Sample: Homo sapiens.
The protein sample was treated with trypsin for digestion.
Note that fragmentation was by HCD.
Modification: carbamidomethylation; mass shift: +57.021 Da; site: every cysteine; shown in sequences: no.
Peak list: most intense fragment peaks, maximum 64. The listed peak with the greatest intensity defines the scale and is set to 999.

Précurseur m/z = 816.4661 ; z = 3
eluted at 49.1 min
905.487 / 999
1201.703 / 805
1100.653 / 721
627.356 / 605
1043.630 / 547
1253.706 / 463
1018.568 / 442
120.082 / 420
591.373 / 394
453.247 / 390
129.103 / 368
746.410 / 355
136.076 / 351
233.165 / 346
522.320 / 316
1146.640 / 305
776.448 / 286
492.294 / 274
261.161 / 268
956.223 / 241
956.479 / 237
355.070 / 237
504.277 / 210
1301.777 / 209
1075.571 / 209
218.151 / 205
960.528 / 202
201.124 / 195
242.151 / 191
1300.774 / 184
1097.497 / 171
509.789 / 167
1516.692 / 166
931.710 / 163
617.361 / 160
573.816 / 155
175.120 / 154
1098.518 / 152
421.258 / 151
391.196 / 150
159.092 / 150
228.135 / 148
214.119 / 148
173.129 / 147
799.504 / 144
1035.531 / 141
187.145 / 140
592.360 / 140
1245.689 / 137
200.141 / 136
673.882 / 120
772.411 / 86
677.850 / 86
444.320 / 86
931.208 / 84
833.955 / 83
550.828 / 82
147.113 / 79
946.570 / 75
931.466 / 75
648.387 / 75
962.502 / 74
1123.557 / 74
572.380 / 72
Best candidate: AIVHAVGQELQVTGPFNLQLIAK at M+1 - high
Chemical formula: C112H184N30O31 | Cleavages seen: 17 of 22 | Protein's organism: Homo sapiens | Neutral mass: 2446.376 Da (M+1 peak)
Ions assigned: Imm-F = 120.08 | y1-H2O = 129.10 | y1 = 147.11 | y2-H2O = 200.14 | y2-NH3 = 201.12 | y2 = 218.15 | int. QV = 228.14 | int. LQ = 242.15 | b4 = 421.26 | y4 = 444.32 | b9^2 = 453.25 | b5 = 492.29 | b10^2 = 509.79 | y9^2 = 522.32 | y10^2 = 550.83 | y5 = 572.38 | b11^2 = 573.82 | b6 = 591.37 | b7 = 648.39 | b13^2 = 673.88 | b8 = 776.45 | y7 = 799.50 | b9 = 905.49 | y8 = 946.57 | b10 = 1018.57 | y9 = 1043.63 | y10 = 1100.65 | b11 = 1146.64 | y11 = 1201.70 | b12 = 1245.69 | y12 = 1300.77 | y12 13C = 1301.78